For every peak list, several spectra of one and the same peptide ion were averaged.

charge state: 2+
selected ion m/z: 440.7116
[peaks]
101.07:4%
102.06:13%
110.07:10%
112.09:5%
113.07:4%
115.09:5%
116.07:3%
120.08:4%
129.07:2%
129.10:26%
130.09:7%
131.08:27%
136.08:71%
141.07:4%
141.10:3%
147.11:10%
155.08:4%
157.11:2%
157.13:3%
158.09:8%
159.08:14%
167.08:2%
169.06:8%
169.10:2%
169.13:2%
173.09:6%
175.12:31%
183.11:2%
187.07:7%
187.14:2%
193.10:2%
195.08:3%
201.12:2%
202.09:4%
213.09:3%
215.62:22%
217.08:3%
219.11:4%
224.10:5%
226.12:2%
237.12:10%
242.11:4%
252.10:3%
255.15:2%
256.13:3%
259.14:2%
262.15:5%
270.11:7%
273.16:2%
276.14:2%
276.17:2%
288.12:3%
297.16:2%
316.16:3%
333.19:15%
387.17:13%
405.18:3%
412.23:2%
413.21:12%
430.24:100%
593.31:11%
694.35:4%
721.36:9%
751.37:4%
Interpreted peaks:
| m/z | ion |
|---|---|
| 175.12 | y1 |
| 276.17 | y2 |
| 333.19 | y3 |
| 430.24 | y4 |
| 215.62 | y4 2+ |
| 593.31 | y5 |
| 297.16 | y5 2+ |
| 694.35 | y6 |
| 751.37 | y7 |
| 187.07 | b2 |
| 288.12 | b3 |
| 157.11 | y1-H2O |
| 158.09 | y1-NH3 |
| 259.14 | y2-NH3 |
| 316.16 | y3-NH3 |
| 412.23 | y4-H2O |
| 413.21 | y4-NH3 |
| 169.06 | b2-H2O |
| 270.11 | b3-H2O |
| 102.06 | a1 |
| 159.08 | a2 |
| 155.08 | int. PG |
| 256.13 | int. PGT |
| 112.09 | imm. R-NH3 |
| 136.08 | imm. Y |
Match: EGTYPGTR
Match confidence: secure
Modifications: none
Chemical formula: C37H57N11O14
Bonds covered: 7 of 7
Source protein: Uncharacterized protein YidQ (yidQ, P0ADM4)
Location: 32-39
Protein's organism: Escherichia coli

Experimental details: The sample was prepared from Escherichia coli. These are HCD spectra.